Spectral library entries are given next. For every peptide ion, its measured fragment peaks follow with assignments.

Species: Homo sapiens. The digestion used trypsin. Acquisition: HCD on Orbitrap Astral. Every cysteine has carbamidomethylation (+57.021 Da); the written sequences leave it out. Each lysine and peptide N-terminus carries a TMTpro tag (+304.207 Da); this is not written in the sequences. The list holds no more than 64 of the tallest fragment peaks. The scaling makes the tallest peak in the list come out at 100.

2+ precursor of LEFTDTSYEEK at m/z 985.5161
110.07	9	?
115.09	12	?
117.02	9	?
122.07	16	?
136.08	13	Imm-Y
172.07	11	?
178.17	12	?
184.07	12	?
208.10	11	?
231.10	13	?
233.19	15	?
283.18	8	?
323.23	19	?
331.11	9	?
348.26	9	?
373.01	22	?
400.27	11	?
408.19	10	?
418.30	25	b1
420.24	47	?
434.27	9	?
436.27	27	?
442.27	21	?
451.32	48	y1
460.20	9	?
505.22	10	?
529.27	15	?
547.34	20	b2
580.36	33	y2
583.31	12	?
584.04	64	?
584.15	38	?
622.38	14	?
626.11	24	?
683.83	10	?
693.38	11	?
708.40	13	?
712.35	38	y9²⁺
766.37	10	?
769.45	10	?
813.40	100	?
834.45	21	?
841.52	17	?
856.44	36	?
866.43	11	?
884.44	87	?
941.44	12	?
941.49	12	y5-H2O
954.99	30	?
956.48	19	?
957.48	19	?
1011.53	25	b6
1042.54	10	y6-H2O
1054.54	10	?
1062.93	9	?
1067.65	11	?
1157.51	20	?
1217.60	12	?
1252.52	10	?
1309.66	16	?
1515.87	13	?
1536.73	15	?
1552.74	14	y10
1814.92	9	?
Match confidence: secure